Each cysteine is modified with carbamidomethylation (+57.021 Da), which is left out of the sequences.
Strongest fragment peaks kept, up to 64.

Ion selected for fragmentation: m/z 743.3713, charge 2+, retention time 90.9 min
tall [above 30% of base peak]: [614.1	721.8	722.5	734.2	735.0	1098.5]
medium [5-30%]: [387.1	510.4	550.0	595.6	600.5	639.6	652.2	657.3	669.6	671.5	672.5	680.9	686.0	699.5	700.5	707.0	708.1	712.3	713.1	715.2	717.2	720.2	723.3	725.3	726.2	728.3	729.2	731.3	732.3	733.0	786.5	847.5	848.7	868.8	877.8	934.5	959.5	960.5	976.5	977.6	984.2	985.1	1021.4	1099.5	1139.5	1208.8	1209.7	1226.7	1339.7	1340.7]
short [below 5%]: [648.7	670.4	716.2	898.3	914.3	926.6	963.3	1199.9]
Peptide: (carb)-TDNRGLFEYSLK (0.75)
Neutral mass: 1484.728 Da
Peak identities: y(4) = 510.4; y(10)++ or b(10)++ = 614.1; y(5) = 639.6; y(11)++ = 671.5; b(6) = 700.5; p-H2O++ = 734.2; y(6) = 786.5; b(7) = 847.5; b(8)-NH3 = 959.5; b(8) = 976.5; b(8) M+1 = 977.6; b(9) = 1139.5; b(11) = 1339.7; b(11) M+1 = 1340.7

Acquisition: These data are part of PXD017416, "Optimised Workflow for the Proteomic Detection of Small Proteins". Derived from Bacillus subtilis subsp. subtilis str. 168. The sample: strain: 168 trp+; material: cells; extract: Lys-C digest; method: LTQ Orbitrap Elite, CID. Precursor fragmentation: CID. Expect fragment mass errors of up to 0.5 m/z.